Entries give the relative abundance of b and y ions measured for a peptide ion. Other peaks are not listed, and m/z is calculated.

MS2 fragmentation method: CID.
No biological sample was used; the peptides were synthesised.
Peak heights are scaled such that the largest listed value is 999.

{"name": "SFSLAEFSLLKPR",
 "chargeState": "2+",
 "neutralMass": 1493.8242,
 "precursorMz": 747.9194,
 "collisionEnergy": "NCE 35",
 "MZ": [235.108, 272.172, 322.140, 357.237, 400.267, 430.771, 435.224, 495.293, 506.261, 513.351, 530.811, 587.353, 612.337, 626.435, 630.869, 635.304, 660.864, 704.403, 713.467, 782.372, 860.535, 869.404, 982.488, 989.578, 1060.615, 1095.572, 1173.699, 1223.667, 1260.731, 1320.720],
 "I": [69, 443, 90, 9, 562, 36, 44, 43, 55, 374, 178, 244, 26, 284, 858, 71, 3, 79, 684, 59, 999, 33, 71, 978, 912, 141, 126, 26, 186, 26],
 "label": ["b2", "y2", "b3", "y6²⁺", "y3", "y7²⁺", "b4", "y8²⁺", "b5", "y4", "y9²⁺", "y10²⁺", "b11²⁺", "y5", "y11²⁺", "b6", "b12²⁺", "y12²⁺", "y6", "b7", "y7", "b8", "b9", "y8", "y9", "b10", "y10", "b11", "y11", "b12"]}

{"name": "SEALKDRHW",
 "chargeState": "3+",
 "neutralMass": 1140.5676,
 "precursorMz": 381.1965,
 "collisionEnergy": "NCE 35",
 "MZ": [205.097, 217.082, 249.632, 265.153, 288.119, 307.146, 322.666, 342.156, 371.193, 400.717, 401.203, 427.735, 463.254, 469.246, 498.257, 527.775, 613.284, 644.325, 741.379, 800.426, 854.463],
 "I": [37, 121, 25, 2, 23, 8, 2, 6, 54, 6, 6, 48, 999, 74, 11, 58, 12, 8, 6, 1, 1],
 "label": ["y1", "b2", "y3²⁺", "b5²⁺", "b3", "y4²⁺", "b6²⁺", "y2", "y5²⁺", "b7²⁺", "b4", "y6²⁺", "y7²⁺", "b8²⁺", "y3", "y8²⁺", "y4", "b6", "y5", "b7", "y6"]}

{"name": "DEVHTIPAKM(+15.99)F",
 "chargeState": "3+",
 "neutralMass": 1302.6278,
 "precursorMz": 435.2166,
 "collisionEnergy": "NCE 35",
 "MZ": [166.086, 221.112, 241.106, 245.077, 305.157, 313.122, 344.145, 348.172, 361.699, 396.698, 412.223, 441.217, 481.204, 496.264, 512.254, 530.286, 569.782, 582.252, 609.307, 695.336, 722.391, 823.438, 863.426, 991.521],
 "I": [556, 8, 9, 63, 629, 39, 14, 281, 75, 27, 156, 16, 14, 14, 49, 201, 999, 31, 748, 188, 30, 2, 1, 2],
 "label": ["y1", "y3²⁺", "b4²⁺", "b2", "y5²⁺", "y2", "b3", "b6²⁺", "y6²⁺", "b7²⁺", "y7²⁺", "y3", "b4", "b9²⁺", "y4", "y9²⁺", "b10²⁺", "b5", "y5", "b6", "y6", "y7", "b8", "b9"]}